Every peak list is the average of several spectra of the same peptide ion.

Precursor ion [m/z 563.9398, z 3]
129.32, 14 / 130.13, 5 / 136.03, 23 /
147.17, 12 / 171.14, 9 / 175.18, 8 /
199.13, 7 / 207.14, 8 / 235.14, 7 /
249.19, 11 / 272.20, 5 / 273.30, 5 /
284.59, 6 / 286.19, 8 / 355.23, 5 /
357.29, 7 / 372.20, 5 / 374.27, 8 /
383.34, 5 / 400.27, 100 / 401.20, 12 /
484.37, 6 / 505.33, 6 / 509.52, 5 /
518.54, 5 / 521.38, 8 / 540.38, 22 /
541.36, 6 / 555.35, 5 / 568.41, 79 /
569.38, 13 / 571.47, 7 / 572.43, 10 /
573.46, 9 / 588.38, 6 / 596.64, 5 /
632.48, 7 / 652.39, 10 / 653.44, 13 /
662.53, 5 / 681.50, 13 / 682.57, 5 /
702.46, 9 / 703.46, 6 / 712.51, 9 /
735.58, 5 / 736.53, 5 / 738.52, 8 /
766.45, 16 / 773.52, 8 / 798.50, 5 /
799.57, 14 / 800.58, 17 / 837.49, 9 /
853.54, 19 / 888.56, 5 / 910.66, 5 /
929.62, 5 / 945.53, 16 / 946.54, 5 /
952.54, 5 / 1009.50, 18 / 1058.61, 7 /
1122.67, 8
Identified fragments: 147.17 -> y1, 249.19 -> b4^2+, 286.19 -> b2, 357.29 -> y3-NH3, 372.20 -> a3, 374.27 -> y3, 383.34 -> b3-NH3, 400.27 -> b3, 401.20 -> b3 iso1, 505.33 -> y9^2+, 521.38 -> y4, 540.38 -> a5, 568.41 -> b5, 569.38 -> b5 iso1, 588.38 -> y11-H2O^2+, 652.39 -> y5, 653.44 -> a6, 681.50 -> b6, 682.57 -> b6 iso1, 738.52 -> b7, 766.45 -> y6, 837.49 -> y7, 853.54 -> b8, 952.54 -> y8, 1009.50 -> y9, 1122.67 -> y10
Assignment: RENPALGDANMM[+15.9949]NLK
ID confidence: 0.65
Other possibilities: RENPALGDANM[+15.9949]MNLK (0.30)
These differ only in where the modification sits.

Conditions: Source species: Zea mays. The technique used to fragment the peptides was HCD. MS2 resolution: low (0.5 m/z tolerance).